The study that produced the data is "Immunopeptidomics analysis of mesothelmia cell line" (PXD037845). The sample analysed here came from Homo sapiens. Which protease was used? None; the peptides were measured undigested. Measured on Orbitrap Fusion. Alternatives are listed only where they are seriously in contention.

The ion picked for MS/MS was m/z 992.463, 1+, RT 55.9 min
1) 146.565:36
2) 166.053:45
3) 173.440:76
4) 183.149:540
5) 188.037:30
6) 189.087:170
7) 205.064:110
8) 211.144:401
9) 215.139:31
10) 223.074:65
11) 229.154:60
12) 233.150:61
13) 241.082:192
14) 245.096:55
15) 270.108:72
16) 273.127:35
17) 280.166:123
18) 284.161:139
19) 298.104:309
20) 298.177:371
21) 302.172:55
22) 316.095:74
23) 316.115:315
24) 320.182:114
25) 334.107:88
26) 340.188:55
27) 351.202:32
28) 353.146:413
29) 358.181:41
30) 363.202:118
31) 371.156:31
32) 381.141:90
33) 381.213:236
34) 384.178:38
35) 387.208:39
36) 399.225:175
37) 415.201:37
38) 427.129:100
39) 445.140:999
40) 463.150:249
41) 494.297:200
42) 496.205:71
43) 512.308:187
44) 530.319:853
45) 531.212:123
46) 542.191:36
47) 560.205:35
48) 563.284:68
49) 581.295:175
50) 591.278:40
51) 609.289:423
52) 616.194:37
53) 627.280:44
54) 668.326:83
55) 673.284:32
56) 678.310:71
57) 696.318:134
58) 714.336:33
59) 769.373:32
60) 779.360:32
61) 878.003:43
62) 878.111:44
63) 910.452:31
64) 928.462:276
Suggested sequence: EEGM(+15.99)PLSTI
Confidence: high, 99%
Mods: oxidation on M4
Chemical formula: C41H69N9O17S
Theoretical neutral mass: 991.4532 Da
Share of listed intensity explained: 51%
Bonds covered: 5 of 8
Protein: Cyclin-dependent kinase 6 (CDK6, Q00534)
Taxon: Homo sapiens
Observed mass: 991.456 Da
Stretches of unproven order: E1-G3, T8-I9
Peak assignments:
mz,ion
215.139,y2-H2O
233.150,y2
280.166,int(PLS-H2O)
298.177,int(PLS)
302.172,y3-H2O
316.095,int(EGM(+15.99)-H2O)
316.115,b3
320.182,y3
334.107,int(EGM(+15.99))
358.181,int(M(+15.99)PL)
399.225,int(PLST)
415.201,int(GM(+15.99)PL)
445.140,b4-H2O
463.150,b4
496.205,b5-CH4SO
512.308,y5-H2O
530.319,y5
542.191,b5-H2O
560.205,b5
609.289,b6-CH4SO
673.284,b6
696.318,b7-CH4SO
928.462,precursor-CH4SO